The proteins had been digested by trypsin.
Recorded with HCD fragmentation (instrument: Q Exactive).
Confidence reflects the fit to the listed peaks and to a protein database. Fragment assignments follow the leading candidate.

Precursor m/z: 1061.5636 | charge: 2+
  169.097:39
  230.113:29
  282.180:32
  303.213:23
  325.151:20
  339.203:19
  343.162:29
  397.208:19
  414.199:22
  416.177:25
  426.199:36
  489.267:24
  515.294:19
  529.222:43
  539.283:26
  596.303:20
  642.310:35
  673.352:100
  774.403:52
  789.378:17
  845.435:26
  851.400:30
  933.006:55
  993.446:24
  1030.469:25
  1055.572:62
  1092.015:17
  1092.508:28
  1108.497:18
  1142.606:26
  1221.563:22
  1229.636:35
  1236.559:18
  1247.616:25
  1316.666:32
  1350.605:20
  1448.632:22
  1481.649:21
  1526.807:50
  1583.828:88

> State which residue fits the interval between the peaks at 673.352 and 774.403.
The distance between the peaks is 101.051, which fits the residue mass of threonine (T), 101.048.

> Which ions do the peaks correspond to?
y5 (489.267); y7 (673.352); y8 (774.403); y9 (845.435); y11 (1055.572); y12 (1142.606); y13 (1229.636); y14 (1316.666); y16 (1526.807); y17 (1583.828); y20++ (933.006); b5 (426.199); b6 (539.283); b7 (596.303); a3 (230.113); int. AP (169.097); int. PAL (282.180); int. PALG (339.203); int. PSGT (343.162)

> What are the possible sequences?
- DAAPALGPLSSSPLATPSPSGTK	90%

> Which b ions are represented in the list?
b5, b6 and b7.